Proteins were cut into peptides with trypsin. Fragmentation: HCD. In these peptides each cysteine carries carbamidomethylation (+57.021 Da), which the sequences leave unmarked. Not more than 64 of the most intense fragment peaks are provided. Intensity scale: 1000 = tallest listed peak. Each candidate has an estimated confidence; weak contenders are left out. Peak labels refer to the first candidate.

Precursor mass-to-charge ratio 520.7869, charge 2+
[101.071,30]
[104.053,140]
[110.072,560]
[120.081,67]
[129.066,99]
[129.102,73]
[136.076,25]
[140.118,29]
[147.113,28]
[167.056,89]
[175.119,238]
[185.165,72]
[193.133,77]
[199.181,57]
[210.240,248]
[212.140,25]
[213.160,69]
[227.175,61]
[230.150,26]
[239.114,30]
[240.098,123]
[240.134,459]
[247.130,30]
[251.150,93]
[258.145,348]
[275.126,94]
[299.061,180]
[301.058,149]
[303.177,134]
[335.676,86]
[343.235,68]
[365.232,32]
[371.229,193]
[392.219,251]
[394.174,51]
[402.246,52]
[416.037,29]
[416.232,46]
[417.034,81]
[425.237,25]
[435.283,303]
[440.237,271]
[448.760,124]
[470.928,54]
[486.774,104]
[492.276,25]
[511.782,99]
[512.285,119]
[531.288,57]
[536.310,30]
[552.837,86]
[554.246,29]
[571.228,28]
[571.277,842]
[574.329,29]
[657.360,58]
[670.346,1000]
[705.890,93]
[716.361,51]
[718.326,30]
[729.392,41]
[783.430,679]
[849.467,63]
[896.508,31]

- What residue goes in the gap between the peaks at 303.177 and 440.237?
  Observed 137.060, residue mass 137.059, matched to histidine (H).

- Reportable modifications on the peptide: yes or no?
  None to report.

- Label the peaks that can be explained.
  175.12 (y1), 303.18 (y2), 440.24 (y3), 571.28 (y4), 670.35 (y5), 335.68 (y5++), 783.43 (y6), 392.22 (y6++), 896.51 (y7), 448.76 (y7++), 492.28 (y8++), 258.15 (b3), 371.23 (b4), 554.25 (y4-NH3), 240.13 (b3-H2O), 230.15 (a3), 343.24 (a4), 511.78 (precursor-H2O++), 185.17 (internal LV-CO), 199.18 (internal IL-CO), 213.16 (internal LV), 227.18 (internal IL), 101.07 (Imm-Q), 104.05 (Imm-M), 110.07 (Imm-H), 512.29 (precursor-H2O++ isotope)

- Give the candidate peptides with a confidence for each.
  GSILVMHQR (99%)

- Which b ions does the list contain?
  b3 and b4.